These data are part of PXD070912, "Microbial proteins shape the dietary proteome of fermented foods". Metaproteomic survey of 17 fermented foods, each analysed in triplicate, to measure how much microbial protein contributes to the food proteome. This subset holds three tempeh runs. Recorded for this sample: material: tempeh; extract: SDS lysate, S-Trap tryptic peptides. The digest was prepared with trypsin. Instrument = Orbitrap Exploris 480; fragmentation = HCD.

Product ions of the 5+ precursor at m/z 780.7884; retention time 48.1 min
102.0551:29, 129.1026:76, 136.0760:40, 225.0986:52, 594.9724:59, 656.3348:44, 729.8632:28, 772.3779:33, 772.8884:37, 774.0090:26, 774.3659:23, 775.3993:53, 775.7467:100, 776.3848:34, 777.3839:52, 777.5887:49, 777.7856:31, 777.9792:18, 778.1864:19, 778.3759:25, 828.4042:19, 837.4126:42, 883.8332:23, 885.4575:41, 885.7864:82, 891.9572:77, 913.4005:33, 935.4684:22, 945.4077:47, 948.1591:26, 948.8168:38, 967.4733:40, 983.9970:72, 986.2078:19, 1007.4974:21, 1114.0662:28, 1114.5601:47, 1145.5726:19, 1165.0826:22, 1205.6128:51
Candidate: SHNQFTTELSTPTKTPYPSPNIHGHHLQQQSSATK
P(correct): 0.90
Modifications: none
Theoretical neutral mass: 3898.8987 Da
Bond coverage: 8 of 34
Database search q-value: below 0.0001
Observed mass: 3898.906 Da
Fragment assignments:
ion	m/z
imm E	102.0551
y1-H2O	129.1026
imm Y	136.0760
b2	225.0986
y16³⁺	594.9724
y18³⁺	656.3348
y13²⁺	729.8632
p-NH3⁵⁺	777.3839
p-NH3⁵⁺ M+1	777.5887
p-NH3⁵⁺ M+2	777.7856
p-NH3⁵⁺ M+3	777.9792
b14-NH3²⁺	778.3759
b15-H2O²⁺	828.4042
b15²⁺	837.4126
y24³⁺	885.4575
y24³⁺ M+1	885.7864
y16²⁺	891.9572
y17²⁺	935.4684
b8	945.4077
b17²⁺	967.4733
y18²⁺	983.9970
y20²⁺	1114.0662
y20²⁺ M+1	1114.5601